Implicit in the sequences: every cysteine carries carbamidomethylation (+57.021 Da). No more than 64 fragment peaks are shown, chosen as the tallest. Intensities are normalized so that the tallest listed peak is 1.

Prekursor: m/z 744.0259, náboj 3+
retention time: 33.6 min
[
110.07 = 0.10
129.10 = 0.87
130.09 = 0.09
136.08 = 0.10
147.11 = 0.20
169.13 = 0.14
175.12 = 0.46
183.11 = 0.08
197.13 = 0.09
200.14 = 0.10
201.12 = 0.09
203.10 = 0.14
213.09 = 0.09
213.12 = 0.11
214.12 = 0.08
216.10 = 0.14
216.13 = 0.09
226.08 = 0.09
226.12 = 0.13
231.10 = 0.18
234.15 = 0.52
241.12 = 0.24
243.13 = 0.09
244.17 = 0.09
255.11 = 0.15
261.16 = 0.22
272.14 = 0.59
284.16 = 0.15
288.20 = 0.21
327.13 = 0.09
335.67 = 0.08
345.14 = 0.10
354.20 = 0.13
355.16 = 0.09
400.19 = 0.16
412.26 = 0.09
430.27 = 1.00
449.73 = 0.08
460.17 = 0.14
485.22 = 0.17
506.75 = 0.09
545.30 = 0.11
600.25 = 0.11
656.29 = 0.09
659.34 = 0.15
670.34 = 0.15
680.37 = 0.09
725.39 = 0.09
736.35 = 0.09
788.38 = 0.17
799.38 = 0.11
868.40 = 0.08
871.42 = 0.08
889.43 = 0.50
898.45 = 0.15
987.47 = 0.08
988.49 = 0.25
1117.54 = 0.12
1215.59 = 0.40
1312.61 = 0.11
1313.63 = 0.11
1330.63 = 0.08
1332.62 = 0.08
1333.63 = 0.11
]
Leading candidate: KAVSM[+15.9949]HEVNTEVTENDPVSK (prob. 0.99)
Share of listed intensity explained: 62%
Cleavages seen: 14 of 19
From protein: Sodium/calcium exchanger 1 (SLC8A1, P32418)
Measured neutral mass: 2229.056 Da
Order taken from the database: K1-A2, V3-H6, P17-V18
Fragment matches:
110.07: imm(H)
129.10: y1-18
130.09: y1-17
147.11: y1
169.13: int. PV-28
183.11: b2-17
197.13: int. PV
200.14: b2
201.12: int. VT
203.10: int. TE-28
213.09: int. DP
214.12: int. VN
216.10: int. NT
216.13: y2-18
231.10: int. TE
234.15: y2
284.16: int. PVS
327.13: int. NDP
335.67: b6^2
345.14: int. NTE
400.19: b7^2
412.26: y4-18
430.27: y4
449.73: b8^2
460.17: int. TEND
506.75: b9^2
545.30: y5
659.34: y6
670.34: b6
788.38: y7
799.38: b7
871.42: y8-18
889.43: y8
898.45: b8
988.49: y9
1117.54: y10
1332.62: y12
1333.63: y12 iso1
Likely also present: RDPHLACVAYER, 2+, precursor 743.87. Ions: y1 175.12, b2 272.14, y7 868.40, y10 1215.59, b11 1312.61, y11 1330.63

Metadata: The origin of the sample is Homo sapiens. Sample details: clinical group: histologically normal; time: adult; material: frontal cortex; extract: SDS-PAGE gel protein fractionation; method: gel fractionation, LTQ Orbitrap Elite; fraction: 08. Proteolytic enzyme: trypsin. How were the ions fragmented? By HCD.